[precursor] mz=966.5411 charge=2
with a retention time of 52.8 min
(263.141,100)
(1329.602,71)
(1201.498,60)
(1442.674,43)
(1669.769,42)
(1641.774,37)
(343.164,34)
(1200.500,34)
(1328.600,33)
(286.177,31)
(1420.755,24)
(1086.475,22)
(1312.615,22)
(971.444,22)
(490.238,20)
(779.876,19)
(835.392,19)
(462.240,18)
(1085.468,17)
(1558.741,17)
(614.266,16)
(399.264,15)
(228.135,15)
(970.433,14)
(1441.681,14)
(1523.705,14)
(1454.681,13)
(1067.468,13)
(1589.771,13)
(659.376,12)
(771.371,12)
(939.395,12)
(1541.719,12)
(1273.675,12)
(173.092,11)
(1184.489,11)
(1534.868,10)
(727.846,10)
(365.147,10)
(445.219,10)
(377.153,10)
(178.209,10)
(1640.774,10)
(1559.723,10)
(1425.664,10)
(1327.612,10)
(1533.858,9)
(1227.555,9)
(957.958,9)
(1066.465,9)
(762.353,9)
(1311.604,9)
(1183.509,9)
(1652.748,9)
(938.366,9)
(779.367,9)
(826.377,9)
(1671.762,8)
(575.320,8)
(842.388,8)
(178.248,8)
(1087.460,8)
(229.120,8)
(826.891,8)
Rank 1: TALLIFEEDIKGQDLVK (0.90)
PTMs: none | Formula: C88H146N20O28 | Monoisotopic mass: 1931.0615 Da | Mass error: +3.2 ppm | Measured neutral mass: 1931.068 Da | Stretches of unproven order: T1-A2, E7-K11, G12-K17
Matched peaks: 173.092 [b2] | 286.177 [b3] | 399.264 [b4] | 659.376 [y6] | 1273.675 [y11] | 1420.755 [y12]

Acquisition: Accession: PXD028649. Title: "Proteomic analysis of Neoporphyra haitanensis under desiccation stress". Origin (species): Pyropia haitanensis. Conditions of this sample: material: thalli; treatment: hydrated (control). Enzyme: trypsin. Spectra were recorded on Orbitrap Fusion Lumos using HCD fragmentation.